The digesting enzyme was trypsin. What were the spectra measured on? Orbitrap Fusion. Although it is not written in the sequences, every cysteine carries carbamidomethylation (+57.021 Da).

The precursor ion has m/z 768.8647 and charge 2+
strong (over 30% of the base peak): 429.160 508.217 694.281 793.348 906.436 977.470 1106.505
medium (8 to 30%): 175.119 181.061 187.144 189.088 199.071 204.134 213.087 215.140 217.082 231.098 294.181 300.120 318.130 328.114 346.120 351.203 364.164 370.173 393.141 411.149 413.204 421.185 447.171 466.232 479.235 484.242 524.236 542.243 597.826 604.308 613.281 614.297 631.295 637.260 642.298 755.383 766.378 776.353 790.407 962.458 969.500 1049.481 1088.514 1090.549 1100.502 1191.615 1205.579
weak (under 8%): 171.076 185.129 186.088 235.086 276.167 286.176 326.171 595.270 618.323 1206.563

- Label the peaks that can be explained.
  m/z 694.281: y7
m/z 793.348: y8
m/z 977.470: y10
m/z 906.436: y9
m/z 508.217: y5
m/z 429.160: b4-H2O
m/z 613.281: b6-H2O
m/z 421.185: y4
m/z 328.114: b3-H2O
m/z 542.243: b5-H2O
m/z 204.134: y2
m/z 346.120: b3
m/z 364.164: y3
m/z 199.071: b2-H2O
m/z 187.144: internal TL-CO
m/z 1090.549: y11
m/z 213.087: internal ET-H2O
m/z 215.140: internal TL
m/z 217.082: b2
m/z 631.295: b6
m/z 637.260: y6
m/z 318.130: a3
m/z 231.098: internal ET
m/z 447.171: b4
m/z 189.088: a2
m/z 185.129: internal LA
m/z 286.176: internal TLA

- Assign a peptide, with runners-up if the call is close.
  ESETLAIVGESGCGK
Estimated confidence: 0.99
Probable co-eluting peptide: HNGVAYLCGQVGSGDSVAEQTR [z=3] - y1 175.119, y2 276.167, b5 479.235, y5 604.308, b6 642.298, b7 755.383, y7 790.407, y9 962.458, y10 1049.481, y11 1106.505, y12 1205.579